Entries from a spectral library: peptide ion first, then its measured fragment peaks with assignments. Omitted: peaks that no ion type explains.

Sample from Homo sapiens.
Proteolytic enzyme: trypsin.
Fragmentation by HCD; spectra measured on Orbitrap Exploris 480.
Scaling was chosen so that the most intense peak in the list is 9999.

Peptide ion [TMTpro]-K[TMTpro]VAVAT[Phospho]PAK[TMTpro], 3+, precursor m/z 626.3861
1. 305.215 = 4725 = cleaved tag
2. 369.262 = 1831 = b1(2+)
3. 418.797 = 1207 = b2(2+)
4. 451.320 = 9999 = y1
5. 454.315 = 4599 = b3(2+)
6. 503.849 = 5034 = b4(2+)
7. 522.357 = 1914 = y2
8. 539.367 = 2018 = b5(2+)
9. 580.886 = 5751 = b6-H3PO4(2+)
10. 593.729 = 3850 = prec-H3PO4(3+)
11. 619.410 = 9256 = y3
12. 702.447 = 2067 = y4-H3PO4
13. 773.484 = 3173 = y5-H3PO4
14. 836.587 = 1168 = b2
15. 1006.682 = 1782 = b4
Reliability: near certain

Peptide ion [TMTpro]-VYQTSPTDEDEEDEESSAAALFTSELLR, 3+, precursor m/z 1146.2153
1. 120.081 = 2773 = F immonium
2. 136.076 = 1090 = Y immonium
3. 175.119 = 2541 = y1
4. 305.215 = 2299 = cleaved tag
5. 314.135 = 1068 = int PTD
6. 356.109 = 1005 = int EDE-H2O
7. 374.120 = 1512 = int EDE
8. 401.287 = 1122 = y3
9. 404.283 = 5047 = b1
10. 489.145 = 871 = int DEDE
11. 530.330 = 1306 = y4
12. 558.203 = 2182 = int PTDED
13. 567.347 = 2680 = b2
14. 617.360 = 1662 = y5
15. 695.404 = 4463 = b3
16. 718.404 = 2873 = y6
17. 796.452 = 4772 = b4
18. 855.486 = 990 = a5
19. 865.477 = 9612 = y7
20. 883.485 = 9999 = b5
21. 978.563 = 4660 = y8
22. 1049.599 = 6327 = y9
23. 1081.589 = 1280 = b7
24. 1120.637 = 5343 = y10
25. 1191.672 = 2184 = y11
26. 1196.608 = 1404 = b8
27. 1278.704 = 3743 = y12
28. 1325.657 = 1574 = b9
29. 1365.741 = 3933 = y13
30. 1440.691 = 1569 = b10
31. 1494.780 = 1121 = y14
32. 1569.734 = 976 = b11
Reliability: very likely

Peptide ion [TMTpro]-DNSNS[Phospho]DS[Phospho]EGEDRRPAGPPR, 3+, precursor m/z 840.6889
1. 112.087 = 1405 = R-NH3 immonium
2. 157.108 = 987 = y1-H2O
3. 175.119 = 1103 = y1
4. 305.215 = 867 = cleaved tag
5. 369.226 = 903 = y3
6. 375.722 = 1916 = y7(2+)
7. 420.242 = 3594 = b1
8. 445.260 = 4230 = y8-NH3(2+)
9. 453.773 = 9999 = y8(2+)
10. 502.281 = 1202 = y9-H2O(2+)
11. 502.774 = 1028 = y9-NH3(2+)
12. 534.286 = 840 = b2
13. 594.334 = 5621 = y6
14. 595.312 = 4299 = y11-H2O(2+)
15. 604.319 = 2084 = y11(2+)
16. 621.320 = 1191 = b3
17. 659.838 = 1000 = y12-H2O(2+)
18. 703.350 = 9876 = y13-H3PO4(2+)
19. 735.358 = 1992 = b4
20. 750.439 = 1833 = y7
21. 804.381 = 1746 = b5-H3PO4
22. 808.029 = 2957 = prec-H3PO4(3+)
23. 906.540 = 1537 = y8
24. 919.408 = 5715 = b6-H3PO4
Reliability: near certain

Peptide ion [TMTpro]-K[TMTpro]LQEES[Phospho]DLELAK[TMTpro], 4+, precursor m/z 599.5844
1. 157.134 = 550 = int LA-CO
2. 185.129 = 438 = int LA
3. 215.139 = 601 = int LE-CO
4. 243.134 = 559 = int LE
5. 261.683 = 223 = y2(2+)
6. 305.214 = 732 = cleaved tag
7. 369.262 = 1022 = b1(2+)
8. 425.804 = 1903 = b2(2+)
9. 451.320 = 7660 = y1
10. 489.833 = 2895 = b3(2+)
11. 504.346 = 141 = y2-H2O
12. 522.357 = 9164 = y2
13. 545.840 = 300 = b4-NH3(2+)
14. 554.354 = 3134 = b4(2+)
15. 618.875 = 717 = b5(2+)
16. 635.441 = 3054 = y3
17. 653.385 = 818 = b6-H3PO4(2+)
18. 710.899 = 9999 = b7-H3PO4(2+)
19. 746.477 = 234 = y4-H2O
20. 759.888 = 2766 = b7(2+)
21. 764.486 = 654 = y4
22. 767.441 = 2107 = b8-H3PO4(2+)
23. 816.432 = 317 = b8(2+)
24. 816.934 = 464 = b8(2+) 13C
25. 831.963 = 2859 = b9-H3PO4(2+)
26. 850.599 = 186 = b2
27. 880.950 = 577 = b9(2+)
Reliability: very likely

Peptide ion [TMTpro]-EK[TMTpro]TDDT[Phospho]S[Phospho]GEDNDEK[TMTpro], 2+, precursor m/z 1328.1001
1. 305.215 = 4780 = cleaved tag
2. 406.261 = 1837 = a1
3. 434.257 = 3834 = b1
4. 451.319 = 7499 = y1
5. 562.350 = 2467 = y2-H2O
6. 580.361 = 9999 = y2
7. 649.385 = 1389 = int K[TMTpro]TD
8. 695.390 = 3636 = y3
9. 809.431 = 7795 = y4
10. 838.566 = 1381 = a2
11. 866.561 = 4865 = b2
12. 967.611 = 2171 = b3
13. 1082.630 = 8653 = b4
14. 1110.532 = 2769 = y7
15. 1179.543 = 1778 = y8-H3PO4
16. 1197.660 = 9138 = b5
17. 1279.110 = 4030 = prec-H3PO4(2+)
18. 1280.703 = 4219 = b6-H3PO4
19. 1360.571 = 1467 = y9-H3PO4
Reliability: near certain

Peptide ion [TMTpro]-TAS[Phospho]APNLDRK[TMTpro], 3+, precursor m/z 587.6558
1. 304.213 = 1731 = y2(2+)
2. 305.214 = 5676 = cleaved tag
3. 406.263 = 870 = b1
4. 451.321 = 3180 = y1
5. 523.818 = 693 = y6(2+)
6. 546.320 = 1357 = b3-H3PO4
7. 554.997 = 9999 = prec-H3PO4(3+)
8. 559.338 = 958 = y7(2+)
9. 590.394 = 712 = y2-NH3
10. 617.357 = 2802 = b4-H3PO4
11. 629.366 = 930 = y9-H3PO4(2+)
12. 633.826 = 634 = y8-H2O(2+)
13. 705.421 = 851 = y3-NH3
14. 828.458 = 497 = b6-H3PO4
15. 1046.631 = 870 = y6
16. 1056.562 = 784 = b8-H3PO4
17. 1186.685 = 617 = y8-H3PO4
18. 1257.725 = 653 = y9-H3PO4
Reliability: near certain